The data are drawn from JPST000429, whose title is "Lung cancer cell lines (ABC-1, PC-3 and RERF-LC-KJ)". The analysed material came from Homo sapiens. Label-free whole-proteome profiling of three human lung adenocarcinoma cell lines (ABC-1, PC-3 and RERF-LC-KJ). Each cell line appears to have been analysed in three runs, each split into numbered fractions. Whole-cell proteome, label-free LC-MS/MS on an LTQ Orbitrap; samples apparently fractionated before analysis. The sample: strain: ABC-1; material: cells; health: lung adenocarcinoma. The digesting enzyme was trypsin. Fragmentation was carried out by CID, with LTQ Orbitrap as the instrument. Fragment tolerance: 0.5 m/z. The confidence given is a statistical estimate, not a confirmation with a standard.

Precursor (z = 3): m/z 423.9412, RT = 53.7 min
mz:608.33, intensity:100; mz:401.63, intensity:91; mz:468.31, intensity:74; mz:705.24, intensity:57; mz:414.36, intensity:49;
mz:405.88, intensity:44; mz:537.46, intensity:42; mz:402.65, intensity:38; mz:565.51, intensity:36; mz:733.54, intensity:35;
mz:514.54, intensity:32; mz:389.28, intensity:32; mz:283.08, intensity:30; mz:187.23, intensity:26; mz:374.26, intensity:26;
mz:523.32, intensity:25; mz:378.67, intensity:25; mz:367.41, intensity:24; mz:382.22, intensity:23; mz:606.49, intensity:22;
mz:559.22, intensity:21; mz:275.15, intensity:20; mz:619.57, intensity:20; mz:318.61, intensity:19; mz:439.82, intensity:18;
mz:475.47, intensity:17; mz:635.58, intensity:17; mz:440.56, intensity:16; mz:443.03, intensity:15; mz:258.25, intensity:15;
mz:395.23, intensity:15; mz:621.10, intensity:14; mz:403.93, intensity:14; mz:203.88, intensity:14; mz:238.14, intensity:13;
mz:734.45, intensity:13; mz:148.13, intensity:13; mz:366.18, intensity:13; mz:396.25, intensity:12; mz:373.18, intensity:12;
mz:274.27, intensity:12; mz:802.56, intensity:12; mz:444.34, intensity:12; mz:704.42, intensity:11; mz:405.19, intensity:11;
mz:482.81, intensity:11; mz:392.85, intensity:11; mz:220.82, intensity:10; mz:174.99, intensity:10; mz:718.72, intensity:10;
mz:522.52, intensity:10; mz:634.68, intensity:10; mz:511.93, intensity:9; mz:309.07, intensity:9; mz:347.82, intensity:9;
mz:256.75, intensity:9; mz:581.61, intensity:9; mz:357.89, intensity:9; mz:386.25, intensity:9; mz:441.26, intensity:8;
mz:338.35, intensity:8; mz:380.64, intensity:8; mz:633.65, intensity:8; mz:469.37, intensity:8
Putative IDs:
1. KLIIPPALGYGK | near certain, 98%
Mods: none
Monoisotopic mass: 1268.7856 Da
Cleavages seen: 4 of 11
Protein match: Peptidyl-prolyl cis-trans isomerase FKBP14 (FKBP14, Q9NWM8)
Stretches of unproven order: K1-I4, L8-K12
Peak assignments:
mz:608.33, intensity:100, label:y6; mz:401.63, intensity:91, label:y8^2; mz:468.31, intensity:74, label:b4; mz:705.24, intensity:57, label:y7; mz:414.36, intensity:49, label:unassigned;
mz:405.88, intensity:44, label:unassigned; mz:537.46, intensity:42, label:y5; mz:402.65, intensity:38, label:unassigned; mz:565.51, intensity:36, label:b5; mz:733.54, intensity:35, label:b7;
mz:514.54, intensity:32, label:unassigned; mz:389.28, intensity:32, label:unassigned; mz:283.08, intensity:30, label:unassigned; mz:187.23, intensity:26, label:unassigned; mz:374.26, intensity:26, label:unassigned;
mz:523.32, intensity:25, label:unassigned; mz:378.67, intensity:25, label:unassigned; mz:367.41, intensity:24, label:b7^2 or y3; mz:382.22, intensity:23, label:unassigned; mz:606.49, intensity:22, label:unassigned;
mz:559.22, intensity:21, label:unassigned; mz:275.15, intensity:20, label:unassigned; mz:619.57, intensity:20, label:unassigned; mz:318.61, intensity:19, label:unassigned; mz:439.82, intensity:18, label:unassigned;
mz:475.47, intensity:17, label:unassigned; mz:635.58, intensity:17, label:unassigned; mz:440.56, intensity:16, label:unassigned; mz:443.03, intensity:15, label:unassigned; mz:258.25, intensity:15, label:unassigned;
mz:395.23, intensity:15, label:unassigned; mz:621.10, intensity:14, label:unassigned; mz:403.93, intensity:14, label:unassigned; mz:203.88, intensity:14, label:unassigned; mz:238.14, intensity:13, label:unassigned;
mz:734.45, intensity:13, label:b7 13C; mz:148.13, intensity:13, label:unassigned; mz:366.18, intensity:13, label:unassigned; mz:396.25, intensity:12, label:unassigned; mz:373.18, intensity:12, label:unassigned;
mz:274.27, intensity:12, label:unassigned; mz:802.56, intensity:12, label:y8; mz:444.34, intensity:12, label:unassigned; mz:704.42, intensity:11, label:unassigned; mz:405.19, intensity:11, label:unassigned;
mz:482.81, intensity:11, label:unassigned; mz:392.85, intensity:11, label:unassigned; mz:220.82, intensity:10, label:unassigned; mz:174.99, intensity:10, label:unassigned; mz:718.72, intensity:10, label:unassigned;
mz:522.52, intensity:10, label:unassigned; mz:634.68, intensity:10, label:unassigned; mz:511.93, intensity:9, label:unassigned; mz:309.07, intensity:9, label:unassigned; mz:347.82, intensity:9, label:unassigned;
mz:256.75, intensity:9, label:unassigned; mz:581.61, intensity:9, label:unassigned; mz:357.89, intensity:9, label:unassigned; mz:386.25, intensity:9, label:unassigned; mz:441.26, intensity:8, label:unassigned;
mz:338.35, intensity:8, label:unassigned; mz:380.64, intensity:8, label:unassigned; mz:633.65, intensity:8, label:unassigned; mz:469.37, intensity:8, label:b4 13C